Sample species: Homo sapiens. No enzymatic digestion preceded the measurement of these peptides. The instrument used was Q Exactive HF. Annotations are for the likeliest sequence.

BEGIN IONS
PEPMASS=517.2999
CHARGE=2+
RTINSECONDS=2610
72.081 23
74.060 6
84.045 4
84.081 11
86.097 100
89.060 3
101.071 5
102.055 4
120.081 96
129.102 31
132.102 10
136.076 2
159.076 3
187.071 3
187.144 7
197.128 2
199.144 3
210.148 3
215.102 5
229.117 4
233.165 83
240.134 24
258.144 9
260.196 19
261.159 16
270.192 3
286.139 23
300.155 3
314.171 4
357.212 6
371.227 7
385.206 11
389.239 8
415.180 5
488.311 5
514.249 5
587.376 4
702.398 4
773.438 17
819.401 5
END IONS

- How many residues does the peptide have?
  9 residues.

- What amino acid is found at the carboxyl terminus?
  Leucine or isoleucine, L/I.

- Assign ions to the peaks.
  86.097 imm(L/I); 120.081 imm(F); 233.165 a2+; 240.134 internal-EK-H2O; 72.081 imm(V); 286.139 internal-ADV; 260.196 y2+; 773.438 y7+; 261.159 b2+; 84.081 imm(K-NH3); 385.206 internal-ADVV; 132.102 y1+; 258.144 internal-EK; 389.239 y3+; 371.227 y3-H2O+; 357.212 internal-VEK; 488.311 y4+; 215.102 internal-DV; 84.045 imm(E-H2O); 229.117 internal-VE; 587.376 y5+; 314.171 internal-DVV; 702.398 y6+; 102.055 imm(E); 199.144 internal-VV; 187.071 internal-AD; 159.076 internal-AD-CO; 300.155 internal-IAD

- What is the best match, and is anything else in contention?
  FIADVVEKI - almost certain, 99%

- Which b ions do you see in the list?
  b2.